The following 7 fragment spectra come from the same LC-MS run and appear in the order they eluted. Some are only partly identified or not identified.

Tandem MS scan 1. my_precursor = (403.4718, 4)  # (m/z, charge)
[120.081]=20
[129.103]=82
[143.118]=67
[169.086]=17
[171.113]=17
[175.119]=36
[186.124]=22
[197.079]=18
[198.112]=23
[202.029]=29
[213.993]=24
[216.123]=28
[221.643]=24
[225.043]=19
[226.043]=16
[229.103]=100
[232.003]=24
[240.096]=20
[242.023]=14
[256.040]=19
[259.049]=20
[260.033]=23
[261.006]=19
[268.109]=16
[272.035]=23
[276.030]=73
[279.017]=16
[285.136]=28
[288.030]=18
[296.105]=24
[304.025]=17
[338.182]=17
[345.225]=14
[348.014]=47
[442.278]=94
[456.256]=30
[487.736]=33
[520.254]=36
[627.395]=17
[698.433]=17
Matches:
1. VNQEENKAAGKPAVR - strong
PTMs: none
Mass error: +2.8 ppm
Bonds covered: 5 of 14
Source protein: ATP synthase subunit beta (atpD, A0A0K2G7Z8)
Stretches of unproven order: V1-A8, G10-K11, A13-V14
Annotated peaks:
[120.081]=20 "unknown"
[129.103]=82 "unknown"
[143.118]=67 "unknown"
[169.086]=17 "unknown"
[171.113]=17 "unknown"
[175.119]=36 "y1"
[186.124]=22 "a2"
[197.079]=18 "unknown"
[198.112]=23 "unknown"
[202.029]=29 "unknown"
[213.993]=24 "unknown"
[216.123]=28 "unknown"
[221.643]=24 "y4^2"
[225.043]=19 "unknown"
[226.043]=16 "unknown"
[229.103]=100 "unknown"
[232.003]=24 "unknown"
[240.096]=20 "unknown"
[242.023]=14 "unknown"
[256.040]=19 "unknown"
[259.049]=20 "unknown"
[260.033]=23 "unknown"
[261.006]=19 "unknown"
[268.109]=16 "unknown"
[272.035]=23 "unknown"
[276.030]=73 "unknown"
[279.017]=16 "unknown"
[285.136]=28 "unknown"
[288.030]=18 "unknown"
[296.105]=24 "unknown"
[304.025]=17 "unknown"
[338.182]=17 "unknown"
[345.225]=14 "y3"
[348.014]=47 "unknown"
[442.278]=94 "y4"
[456.256]=30 "unknown"
[487.736]=33 "unknown"
[520.254]=36 "unknown"
[627.395]=17 "y6"
[698.433]=17 "y7"

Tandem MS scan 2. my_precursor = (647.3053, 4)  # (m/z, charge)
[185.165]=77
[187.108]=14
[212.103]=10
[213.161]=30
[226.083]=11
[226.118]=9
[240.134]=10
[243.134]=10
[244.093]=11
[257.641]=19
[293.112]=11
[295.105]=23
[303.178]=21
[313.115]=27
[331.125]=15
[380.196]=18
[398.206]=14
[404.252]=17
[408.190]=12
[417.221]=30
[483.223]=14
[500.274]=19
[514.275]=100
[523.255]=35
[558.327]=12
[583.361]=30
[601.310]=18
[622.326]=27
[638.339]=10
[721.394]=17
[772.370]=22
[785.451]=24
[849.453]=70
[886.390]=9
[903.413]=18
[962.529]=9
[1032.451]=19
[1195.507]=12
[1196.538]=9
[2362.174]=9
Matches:
1. VLENGNKEDTYKYEMGNSPNGAR - strong
PTMs: none
Mass error: +4.0 ppm
Bonds covered: 8 of 22
Source protein: Lipoprotein SmpA/OmlA domain-containing protein (NITMOv2_4555, A0A0K2GJA1)
Stretches of unproven order: V1-L2, E3-Y13, G16-N17, G21-R23
Annotated peaks:
[185.165]=77 "a2"
[187.108]=14 "unknown"
[212.103]=10 "internal PN"
[213.161]=30 "b2"
[226.083]=11 "internal EN-18"
[226.118]=9 "unknown"
[240.134]=10 "unknown"
[243.134]=10 "internal LE"
[244.093]=11 "internal EN"
[257.641]=19 "y5^2"
[293.112]=11 "internal YE"
[295.105]=23 "unknown"
[303.178]=21 "y3"
[313.115]=27 "unknown"
[331.125]=15 "unknown"
[380.196]=18 "unknown"
[398.206]=14 "unknown"
[404.252]=17 "unknown"
[408.190]=12 "unknown"
[417.221]=30 "y4"
[483.223]=14 "unknown"
[500.274]=19 "unknown"
[514.275]=100 "y5"
[523.255]=35 "unknown"
[558.327]=12 "unknown"
[583.361]=30 "unknown"
[601.310]=18 "y6"
[622.326]=27 "unknown"
[638.339]=10 "unknown"
[721.394]=17 "unknown"
[772.370]=22 "y8"
[785.451]=24 "unknown"
[849.453]=70 "unknown"
[886.390]=9 "y9-17"
[903.413]=18 "y9"
[962.529]=9 "unknown"
[1032.451]=19 "y10"
[1195.507]=12 "unknown"
[1196.538]=9 "unknown"
[2362.174]=9 "unknown"

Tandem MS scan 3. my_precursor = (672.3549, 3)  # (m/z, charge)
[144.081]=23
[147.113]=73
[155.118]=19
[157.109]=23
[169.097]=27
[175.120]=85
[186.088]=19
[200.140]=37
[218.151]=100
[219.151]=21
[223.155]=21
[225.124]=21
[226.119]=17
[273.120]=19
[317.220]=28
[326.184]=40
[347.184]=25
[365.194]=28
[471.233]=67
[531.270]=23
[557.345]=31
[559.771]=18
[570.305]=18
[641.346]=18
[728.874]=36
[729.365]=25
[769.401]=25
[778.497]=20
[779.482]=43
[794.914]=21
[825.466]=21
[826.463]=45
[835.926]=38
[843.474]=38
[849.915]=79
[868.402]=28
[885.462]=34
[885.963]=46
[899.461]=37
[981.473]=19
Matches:
1. RQADVAAGMATRLDGGQVAK - strong
PTMs: none
Mass error: +2.5 ppm
Bonds covered: 8 of 19
Source protein: Lipoprotein (NITMOv2_1444, A0A0K2GA76)
Stretches of unproven order: R1-D4, A7-G8, M9-D14, G15-Q17
Annotated peaks:
[144.081]=23 "unknown"
[147.113]=73 "y1"
[155.118]=19 "unknown"
[157.109]=23 "unknown"
[169.097]=27 "unknown"
[175.120]=85 "unknown"
[186.088]=19 "unknown"
[200.140]=37 "y2-18"
[218.151]=100 "y2"
[219.151]=21 "unknown"
[223.155]=21 "unknown"
[225.124]=21 "unknown"
[226.119]=17 "unknown"
[273.120]=19 "unknown"
[317.220]=28 "y3"
[326.184]=40 "unknown"
[347.184]=25 "unknown"
[365.194]=28 "unknown"
[471.233]=67 "b4"
[531.270]=23 "unknown"
[557.345]=31 "unknown"
[559.771]=18 "unknown"
[570.305]=18 "b5"
[641.346]=18 "b6"
[728.874]=36 "b14^2"
[729.365]=25 "unknown"
[769.401]=25 "b8"
[778.497]=20 "unknown"
[779.482]=43 "unknown"
[794.914]=21 "unknown"
[825.466]=21 "unknown"
[826.463]=45 "unknown"
[835.926]=38 "unknown"
[843.474]=38 "unknown"
[849.915]=79 "b17^2"
[868.402]=28 "unknown"
[885.462]=34 "unknown"
[885.963]=46 "unknown"
[899.461]=37 "b18^2"
[981.473]=19 "unknown"

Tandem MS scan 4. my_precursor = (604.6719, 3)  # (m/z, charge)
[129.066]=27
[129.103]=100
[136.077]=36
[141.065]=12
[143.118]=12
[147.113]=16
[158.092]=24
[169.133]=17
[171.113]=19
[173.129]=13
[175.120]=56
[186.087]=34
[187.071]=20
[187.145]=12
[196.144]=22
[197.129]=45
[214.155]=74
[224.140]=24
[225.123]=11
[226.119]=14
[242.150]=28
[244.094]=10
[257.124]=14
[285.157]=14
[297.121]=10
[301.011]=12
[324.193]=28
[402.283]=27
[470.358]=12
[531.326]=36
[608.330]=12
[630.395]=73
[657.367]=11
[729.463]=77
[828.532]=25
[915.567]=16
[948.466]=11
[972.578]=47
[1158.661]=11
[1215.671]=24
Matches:
1. QIVANAGGEGSVVVEKVR - very strong
PTMs: none
Mass error: +2.1 ppm
Bonds covered: 11 of 17
Source protein: Chaperonin GroEL (groEL, A0A0K2G9S5)
Stretches of unproven order: Q1-I2, V3-A6, G8-E9, K16-V17
Annotated peaks:
[129.066]=27 "internal AG"
[129.103]=100 "unknown"
[136.077]=36 "unknown"
[141.065]=12 "unknown"
[143.118]=12 "internal VA-28"
[147.113]=16 "unknown"
[158.092]=24 "y1-17"
[169.133]=17 "unknown"
[171.113]=19 "internal VA"
[173.129]=13 "unknown"
[175.120]=56 "y1"
[186.087]=34 "internal AN"
[187.071]=20 "internal GE"
[187.145]=12 "unknown"
[196.144]=22 "unknown"
[197.129]=45 "unknown"
[214.155]=74 "a2"
[224.140]=24 "b2-18"
[225.123]=11 "b2-17"
[226.119]=14 "unknown"
[242.150]=28 "b2"
[244.094]=10 "internal GGE"
[257.124]=14 "internal ANA"
[285.157]=14 "internal VAN"
[297.121]=10 "unknown"
[301.011]=12 "unknown"
[324.193]=28 "b3-17"
[402.283]=27 "y3"
[470.358]=12 "unknown"
[531.326]=36 "y4"
[608.330]=12 "unknown"
[630.395]=73 "y5"
[657.367]=11 "unknown"
[729.463]=77 "y6"
[828.532]=25 "y7"
[915.567]=16 "y8"
[948.466]=11 "unknown"
[972.578]=47 "y9"
[1158.661]=11 "y11"
[1215.671]=24 "y12"

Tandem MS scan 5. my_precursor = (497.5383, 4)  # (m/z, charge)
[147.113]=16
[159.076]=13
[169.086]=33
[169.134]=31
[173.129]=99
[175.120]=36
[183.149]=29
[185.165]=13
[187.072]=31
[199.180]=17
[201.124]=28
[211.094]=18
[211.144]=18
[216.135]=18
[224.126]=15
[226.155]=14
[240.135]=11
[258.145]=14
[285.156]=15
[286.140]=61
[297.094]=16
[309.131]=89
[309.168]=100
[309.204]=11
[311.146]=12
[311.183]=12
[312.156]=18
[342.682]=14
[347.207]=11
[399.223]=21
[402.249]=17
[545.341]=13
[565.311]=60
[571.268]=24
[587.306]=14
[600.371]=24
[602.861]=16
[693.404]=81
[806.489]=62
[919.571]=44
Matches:
1. LSKEEPVDAVLIKYLNR - very strong
PTMs: none
Mass error: +4.6 ppm
Bonds covered: 11 of 16
Source protein: Corrinoid adenosyltransferase (yvqK, A0A0K2GBC6)
Stretches of unproven order: L1-S2, K3-E5, A9-V10, L15-N16
Annotated peaks:
[147.113]=16 "unknown"
[159.076]=13 "internal DA-28"
[169.086]=33 "unknown"
[169.134]=31 "unknown"
[173.129]=99 "a2"
[175.120]=36 "y1"
[183.149]=29 "unknown"
[185.165]=13 "unknown"
[187.072]=31 "internal DA"
[199.180]=17 "unknown"
[201.124]=28 "b2"
[211.094]=18 "unknown"
[211.144]=18 "unknown"
[216.135]=18 "internal SK"
[224.126]=15 "unknown"
[226.155]=14 "unknown"
[240.135]=11 "internal KE-18"
[258.145]=14 "internal KE"
[285.156]=15 "unknown"
[286.140]=61 "internal VDA"
[297.094]=16 "unknown"
[309.131]=89 "unknown"
[309.168]=100 "unknown"
[309.204]=11 "unknown"
[311.146]=12 "unknown"
[311.183]=12 "unknown"
[312.156]=18 "internal PVD"
[342.682]=14 "b6^2"
[347.207]=11 "y5^2"
[399.223]=21 "internal DAVL"
[402.249]=17 "y3"
[545.341]=13 "y9^2"
[565.311]=60 "y4"
[571.268]=24 "unknown"
[587.306]=14 "b5"
[600.371]=24 "unknown"
[602.861]=16 "y10^2"
[693.404]=81 "y5"
[806.489]=62 "y6"
[919.571]=44 "y7"

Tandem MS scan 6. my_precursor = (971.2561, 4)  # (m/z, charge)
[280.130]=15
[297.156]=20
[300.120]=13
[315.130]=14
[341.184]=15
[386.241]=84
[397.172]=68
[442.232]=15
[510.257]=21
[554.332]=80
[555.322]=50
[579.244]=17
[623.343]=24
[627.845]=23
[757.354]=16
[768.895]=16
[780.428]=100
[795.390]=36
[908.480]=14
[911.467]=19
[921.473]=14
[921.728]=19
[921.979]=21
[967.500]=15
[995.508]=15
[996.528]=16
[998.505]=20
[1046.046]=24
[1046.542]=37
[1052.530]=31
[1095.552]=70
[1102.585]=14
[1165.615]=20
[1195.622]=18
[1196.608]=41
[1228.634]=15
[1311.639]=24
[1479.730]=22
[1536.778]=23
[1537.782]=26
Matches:
1. QAPPSDLLGDLSGLQADLPKDLTPKDTPSMPEPAPAAK - strong
PTMs: none
Mass error: +4.8 ppm
Bonds covered: 13 of 37
Source protein: LysM domain-containing protein (NITMOv2_2298, A0A0K2GCW8)
Stretches of unproven order: Q1-P3, P4-Q15, A16-D17, P19-T23, P24-K25, P31-E32, P33-A34, P35-K38
Annotated peaks:
[280.130]=15 "b3-17"
[297.156]=20 "b3"
[300.120]=13 "internal PSD"
[315.130]=14 "internal QAD"
[341.184]=15 "internal PKD"
[386.241]=84 "y4"
[397.172]=68 "internal PPSD"
[442.232]=15 "internal TPKD"
[510.257]=21 "internal PPSDL"
[554.332]=80 "y6"
[555.322]=50 "unknown"
[579.244]=17 "b6-17"
[623.343]=24 "internal PPSDLL"
[627.845]=23 "unknown"
[757.354]=16 "unknown"
[768.895]=16 "y15^2"
[780.428]=100 "y8"
[795.390]=36 "unknown"
[908.480]=14 "unknown"
[911.467]=19 "y9"
[921.473]=14 "unknown"
[921.728]=19 "unknown"
[921.979]=21 "unknown"
[967.500]=15 "unknown"
[995.508]=15 "unknown"
[996.528]=16 "unknown"
[998.505]=20 "y10"
[1046.046]=24 "y20^2"
[1046.542]=37 "y20^2+i"
[1052.530]=31 "unknown"
[1095.552]=70 "y11"
[1102.585]=14 "y21^2"
[1165.615]=20 "unknown"
[1195.622]=18 "y23^2"
[1196.608]=41 "y12"
[1228.634]=15 "unknown"
[1311.639]=24 "y13"
[1479.730]=22 "unknown"
[1536.778]=23 "y15"
[1537.782]=26 "y15+i"

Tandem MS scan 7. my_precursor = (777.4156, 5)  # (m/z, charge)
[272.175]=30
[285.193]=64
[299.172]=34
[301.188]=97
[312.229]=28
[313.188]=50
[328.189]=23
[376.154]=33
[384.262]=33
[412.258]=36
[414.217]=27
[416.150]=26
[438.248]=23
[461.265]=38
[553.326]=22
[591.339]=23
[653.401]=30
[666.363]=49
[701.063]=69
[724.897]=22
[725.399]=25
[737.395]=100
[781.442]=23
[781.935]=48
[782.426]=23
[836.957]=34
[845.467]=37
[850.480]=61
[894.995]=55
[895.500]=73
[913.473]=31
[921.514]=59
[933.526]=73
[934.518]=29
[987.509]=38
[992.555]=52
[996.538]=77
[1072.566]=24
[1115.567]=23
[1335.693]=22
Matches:
1. VIVLDPYDEAVWINIAVFGGNAESGLFWQKIHPGK - weak
Annotated peaks:
[272.175]=30 "unknown"
[285.193]=64 "unknown"
[299.172]=34 "unknown"
[301.188]=97 "y3"
[312.229]=28 "b3"
[313.188]=50 "unknown"
[328.189]=23 "unknown"
[376.154]=33 "unknown"
[384.262]=33 "unknown"
[412.258]=36 "unknown"
[414.217]=27 "unknown"
[416.150]=26 "unknown"
[438.248]=23 "y4"
[461.265]=38 "unknown"
[553.326]=22 "unknown"
[591.339]=23 "unknown"
[653.401]=30 "unknown"
[666.363]=49 "unknown"
[701.063]=69 "unknown"
[724.897]=22 "unknown"
[725.399]=25 "unknown"
[737.395]=100 "unknown"
[781.442]=23 "unknown"
[781.935]=48 "unknown"
[782.426]=23 "unknown"
[836.957]=34 "unknown"
[845.467]=37 "unknown"
[850.480]=61 "unknown"
[894.995]=55 "unknown"
[895.500]=73 "unknown"
[913.473]=31 "y17^2"
[921.514]=59 "unknown"
[933.526]=73 "unknown"
[934.518]=29 "unknown"
[987.509]=38 "unknown"
[992.555]=52 "unknown"
[996.538]=77 "unknown"
[1072.566]=24 "unknown"
[1115.567]=23 "b10"
[1335.693]=22 "unknown"

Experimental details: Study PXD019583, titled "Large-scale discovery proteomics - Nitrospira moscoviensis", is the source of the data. Taxonomy: Nitrospira moscoviensis. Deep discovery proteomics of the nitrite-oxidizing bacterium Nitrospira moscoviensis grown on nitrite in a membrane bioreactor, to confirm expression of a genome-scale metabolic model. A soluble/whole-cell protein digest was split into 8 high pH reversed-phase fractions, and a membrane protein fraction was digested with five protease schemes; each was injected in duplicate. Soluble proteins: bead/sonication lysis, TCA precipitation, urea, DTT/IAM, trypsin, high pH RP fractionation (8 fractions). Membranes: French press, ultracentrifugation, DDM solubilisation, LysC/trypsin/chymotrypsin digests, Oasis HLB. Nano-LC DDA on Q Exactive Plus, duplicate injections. Sample details: strain: M-1; genome: NZ_CP011801.1; material: cells; medium: NOB mineral salts medium with nitrite; setting: membrane bioreactor, steady state; extract: membrane protein fraction (DDM solubilised). Enzyme used for proteolysis: trypsin.